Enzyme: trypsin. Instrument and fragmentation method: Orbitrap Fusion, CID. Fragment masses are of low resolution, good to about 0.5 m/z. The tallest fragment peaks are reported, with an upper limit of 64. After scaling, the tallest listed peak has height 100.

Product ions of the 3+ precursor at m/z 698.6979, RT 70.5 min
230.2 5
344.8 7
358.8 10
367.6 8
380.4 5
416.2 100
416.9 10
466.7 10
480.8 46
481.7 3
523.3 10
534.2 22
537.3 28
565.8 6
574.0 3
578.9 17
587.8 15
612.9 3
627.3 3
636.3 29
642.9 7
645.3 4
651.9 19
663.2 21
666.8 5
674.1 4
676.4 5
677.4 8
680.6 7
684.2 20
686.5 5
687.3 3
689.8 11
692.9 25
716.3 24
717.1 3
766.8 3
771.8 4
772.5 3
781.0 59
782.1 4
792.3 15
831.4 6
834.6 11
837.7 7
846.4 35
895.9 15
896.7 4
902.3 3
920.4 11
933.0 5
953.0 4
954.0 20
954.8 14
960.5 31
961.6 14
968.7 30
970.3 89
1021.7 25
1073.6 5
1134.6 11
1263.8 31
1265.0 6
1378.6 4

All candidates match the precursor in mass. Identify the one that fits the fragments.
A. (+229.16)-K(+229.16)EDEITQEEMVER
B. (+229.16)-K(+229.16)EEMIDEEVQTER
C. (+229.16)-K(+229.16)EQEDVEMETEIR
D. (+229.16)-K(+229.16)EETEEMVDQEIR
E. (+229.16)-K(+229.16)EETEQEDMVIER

A.

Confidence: 0.99
Annotated peaks:
b_2^2	358.8
b_3^2	416.2
b_4^2	480.8
y_4	534.2
b_5^2	537.3
b_6-18^2	578.9
b_6^2	587.8
b_7-18^2	642.9
y_5-18	645.3
b_7^2	651.9
y_5	663.2
y_11^2	689.8
parent-18^3	692.9
b_2 or b_8^2	716.3
b_9^2	781.0
y_6	792.3
b_3	831.4
b_10^2	846.4
b_11^2	895.9
y_7-18	902.3
y_7	920.4
b_4 or b_12^2	960.5
y_8	1021.7
b_5	1073.6
y_9	1134.6
y_10	1263.8
y_11	1378.6